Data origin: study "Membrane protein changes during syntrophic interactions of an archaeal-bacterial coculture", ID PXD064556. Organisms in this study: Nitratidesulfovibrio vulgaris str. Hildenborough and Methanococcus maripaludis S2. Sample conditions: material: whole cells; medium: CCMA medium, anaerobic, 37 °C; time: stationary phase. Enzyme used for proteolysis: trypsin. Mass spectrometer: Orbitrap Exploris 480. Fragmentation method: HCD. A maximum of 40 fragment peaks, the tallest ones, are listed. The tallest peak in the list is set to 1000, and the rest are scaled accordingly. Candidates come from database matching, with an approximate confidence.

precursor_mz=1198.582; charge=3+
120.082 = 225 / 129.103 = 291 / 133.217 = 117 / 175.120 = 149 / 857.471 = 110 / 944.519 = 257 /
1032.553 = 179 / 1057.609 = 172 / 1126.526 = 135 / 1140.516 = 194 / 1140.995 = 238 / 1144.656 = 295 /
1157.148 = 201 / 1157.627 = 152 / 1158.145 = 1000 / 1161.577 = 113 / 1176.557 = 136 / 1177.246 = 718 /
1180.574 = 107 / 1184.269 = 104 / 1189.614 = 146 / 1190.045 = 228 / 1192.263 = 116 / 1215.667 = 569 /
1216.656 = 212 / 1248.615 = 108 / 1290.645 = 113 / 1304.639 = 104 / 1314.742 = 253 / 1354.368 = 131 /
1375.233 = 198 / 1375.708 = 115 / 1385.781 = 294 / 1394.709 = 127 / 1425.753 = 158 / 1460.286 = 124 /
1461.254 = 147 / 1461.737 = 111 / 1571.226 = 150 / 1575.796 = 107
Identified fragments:
m/z 120.082: imm(F)
m/z 175.120: y_1
m/z 857.471: y_8
m/z 944.519: y_9
m/z 1057.609: y_10
m/z 1177.246: parent-CH4SO+++
m/z 1190.045: b_20++
m/z 1215.667: y_12
m/z 1314.742: y_13
m/z 1385.781: y_14
Peptide: VYSATERDFTNEEEDFM(+15.99)KAVASISAIAIENAR
Conf.: 60%
Precursor neutral mass: 3592.724 Da